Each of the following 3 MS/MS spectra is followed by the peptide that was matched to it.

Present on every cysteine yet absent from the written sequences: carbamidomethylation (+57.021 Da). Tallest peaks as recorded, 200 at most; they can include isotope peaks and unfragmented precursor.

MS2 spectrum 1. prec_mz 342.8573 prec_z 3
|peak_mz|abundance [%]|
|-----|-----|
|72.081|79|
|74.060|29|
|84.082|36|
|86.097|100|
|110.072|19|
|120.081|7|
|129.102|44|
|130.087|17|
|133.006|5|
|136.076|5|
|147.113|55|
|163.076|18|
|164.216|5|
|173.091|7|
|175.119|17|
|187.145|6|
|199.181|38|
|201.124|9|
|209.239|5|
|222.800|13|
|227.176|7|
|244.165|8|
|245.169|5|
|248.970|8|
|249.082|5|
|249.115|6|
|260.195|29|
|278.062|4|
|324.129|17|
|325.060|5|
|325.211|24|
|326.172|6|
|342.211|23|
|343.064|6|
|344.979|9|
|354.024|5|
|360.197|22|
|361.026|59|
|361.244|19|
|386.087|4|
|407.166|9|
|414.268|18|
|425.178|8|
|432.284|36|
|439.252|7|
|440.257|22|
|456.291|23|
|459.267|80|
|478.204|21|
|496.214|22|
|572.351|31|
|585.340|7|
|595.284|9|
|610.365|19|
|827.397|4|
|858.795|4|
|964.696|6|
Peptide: DAHTAVATLK (99%)
Labelled peaks:
ion	m/z
imm V	72.081
y1 2+	74.060
imm K-NH3	84.082
imm L/I	86.097
imm H	110.072
y1-H2O	129.102
y1-NH3	130.087
y1	147.113
int. TA	173.091
y2	260.195
b3	324.129
y3	361.244
b4-H2O	407.166
y4-H2O	414.268
b4	425.178
y4	432.284
b5-H2O	478.204
b5	496.214
b6	595.284

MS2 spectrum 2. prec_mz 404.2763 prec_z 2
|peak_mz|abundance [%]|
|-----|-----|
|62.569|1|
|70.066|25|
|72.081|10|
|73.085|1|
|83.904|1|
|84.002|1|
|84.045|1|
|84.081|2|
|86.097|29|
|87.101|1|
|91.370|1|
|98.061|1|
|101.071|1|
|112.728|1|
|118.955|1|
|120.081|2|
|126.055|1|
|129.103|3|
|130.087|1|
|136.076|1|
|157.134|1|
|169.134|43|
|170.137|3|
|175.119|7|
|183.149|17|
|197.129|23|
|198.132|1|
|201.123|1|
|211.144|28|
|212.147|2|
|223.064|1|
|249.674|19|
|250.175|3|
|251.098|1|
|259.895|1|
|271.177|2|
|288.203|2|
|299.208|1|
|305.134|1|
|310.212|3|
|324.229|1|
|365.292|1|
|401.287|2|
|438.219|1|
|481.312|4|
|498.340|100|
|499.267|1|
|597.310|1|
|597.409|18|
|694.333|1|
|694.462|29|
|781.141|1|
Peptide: LPVPLIR (99%)
Labelled peaks:
ion	m/z
imm P	70.066
imm V	72.081
imm V M+1	73.085
imm L/I	86.097
imm L/I M+1	87.101
int. PV-CO	169.134
int. PV-CO M+1	170.137
y1	175.119
a2	183.149
int. PV	197.129
int. PV M+1	198.132
b2	211.144
b2 M+1	212.147
y4 2+	249.674
y4 2+ M+1	250.175
y2-NH3	271.177
y2	288.203
y5 2+	299.208
b3	310.212
int. PLI	324.229
y3	401.287
y4-NH3	481.312
y4	498.340
y5	597.409
y6	694.462

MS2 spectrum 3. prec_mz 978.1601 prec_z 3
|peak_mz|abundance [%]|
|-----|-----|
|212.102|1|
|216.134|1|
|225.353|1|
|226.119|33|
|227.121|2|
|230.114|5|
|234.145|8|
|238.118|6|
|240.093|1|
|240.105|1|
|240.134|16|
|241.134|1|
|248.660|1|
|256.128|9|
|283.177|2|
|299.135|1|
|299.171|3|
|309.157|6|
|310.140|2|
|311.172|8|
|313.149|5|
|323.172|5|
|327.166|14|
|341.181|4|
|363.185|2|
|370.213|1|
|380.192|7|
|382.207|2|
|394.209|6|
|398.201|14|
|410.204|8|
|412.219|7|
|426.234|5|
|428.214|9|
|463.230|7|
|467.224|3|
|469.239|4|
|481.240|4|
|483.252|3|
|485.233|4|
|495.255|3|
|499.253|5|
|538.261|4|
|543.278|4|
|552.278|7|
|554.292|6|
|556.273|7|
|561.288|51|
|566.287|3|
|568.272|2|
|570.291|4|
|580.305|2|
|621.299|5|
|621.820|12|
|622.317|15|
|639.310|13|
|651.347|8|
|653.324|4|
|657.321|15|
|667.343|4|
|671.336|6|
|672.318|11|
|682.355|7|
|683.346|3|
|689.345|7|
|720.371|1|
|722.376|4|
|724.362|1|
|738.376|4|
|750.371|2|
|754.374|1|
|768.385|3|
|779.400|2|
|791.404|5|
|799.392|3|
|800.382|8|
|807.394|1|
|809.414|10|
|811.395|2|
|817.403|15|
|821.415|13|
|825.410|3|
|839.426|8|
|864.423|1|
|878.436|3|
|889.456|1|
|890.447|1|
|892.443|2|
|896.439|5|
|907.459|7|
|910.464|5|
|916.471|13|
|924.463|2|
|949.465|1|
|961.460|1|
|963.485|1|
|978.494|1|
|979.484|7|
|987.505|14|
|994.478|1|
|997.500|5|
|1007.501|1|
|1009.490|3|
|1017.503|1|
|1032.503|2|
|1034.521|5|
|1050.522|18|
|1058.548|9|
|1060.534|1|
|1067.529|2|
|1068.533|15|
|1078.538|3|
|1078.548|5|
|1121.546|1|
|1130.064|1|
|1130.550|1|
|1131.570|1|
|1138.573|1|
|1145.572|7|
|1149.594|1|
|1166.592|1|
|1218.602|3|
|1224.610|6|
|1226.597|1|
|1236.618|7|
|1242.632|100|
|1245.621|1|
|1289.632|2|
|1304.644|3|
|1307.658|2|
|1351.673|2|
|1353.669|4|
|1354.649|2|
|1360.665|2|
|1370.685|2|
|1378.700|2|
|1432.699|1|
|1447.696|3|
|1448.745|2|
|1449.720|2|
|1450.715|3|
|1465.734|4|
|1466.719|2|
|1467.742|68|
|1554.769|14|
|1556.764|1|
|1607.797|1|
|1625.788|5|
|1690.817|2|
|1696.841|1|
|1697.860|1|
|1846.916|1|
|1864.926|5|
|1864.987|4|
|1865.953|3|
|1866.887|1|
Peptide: SAAPASATPAATAPAAASPQPSAAVQQPTESK (99%)
Labelled peaks:
ion	m/z
b3-H2O	212.102
y2-H2O	216.134
int. PQ	226.119
int. PQ M+1	227.121
b3	230.114
y2	234.145
int. PAS-H2O	238.118
int. AAP	240.134
int. PAS	256.128
a4	299.171
b4-H2O	309.157
int. AAPA	311.172
int. SPQ	313.149
int. PQP	323.172
b4	327.166
int. ATPA	341.181
y3	363.185
b5-H2O	380.192
b5	398.201
int. SPQP	410.204
int. PAATA	412.219
int. PSAAV	426.234
int. PASAT	428.214
b6-H2O	467.224
int. PQPSA	481.240
b6	485.233
int. PAAASP	495.255
b7-H2O	538.261
y5-H2O	543.278
int. PQPSAA	552.278
int. PSAAVQ	554.292
b7	556.273
y5	561.288
y12 2+	621.820
y12 2+ M+1	622.317
b8-H2O	639.310
b8	657.321
y6-H2O	671.336
y6-NH3	672.318
y6	689.345
b9	754.374
y7-H2O	799.392
y7-NH3	800.382
b10-H2O	807.394
y7	817.403
b10	825.410
b11-H2O	878.436
b11	896.439
y8	916.471
y19-NH3 2+	924.463
y9	987.505
b12	997.500
b13-H2O	1050.522
y10	1058.548
b13	1068.533
y24-NH3 2+	1130.064
y24 2+	1138.573
y11	1145.572
b15-H2O	1218.602
y26 2+	1224.610
b15	1236.618
y12	1242.632
b16-H2O	1289.632
b16	1307.658
y13-NH3	1353.669
b17-H2O	1360.665
y13	1370.685
b17	1378.700
b18-H2O	1447.696
y14-H2O	1449.720
y14-NH3	1450.715
b18	1465.734
y14	1467.742
y15	1554.769
y16-H2O	1607.797
y16	1625.788
b20	1690.817
y17	1696.841
y19-H2O	1846.916
y19	1864.926

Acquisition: Species: Verticillium dahliae JR2. The peptides come from proteins digested with trypsin. The instrument was Q Exactive HF. Note that fragments of known charge are reported as if singly charged.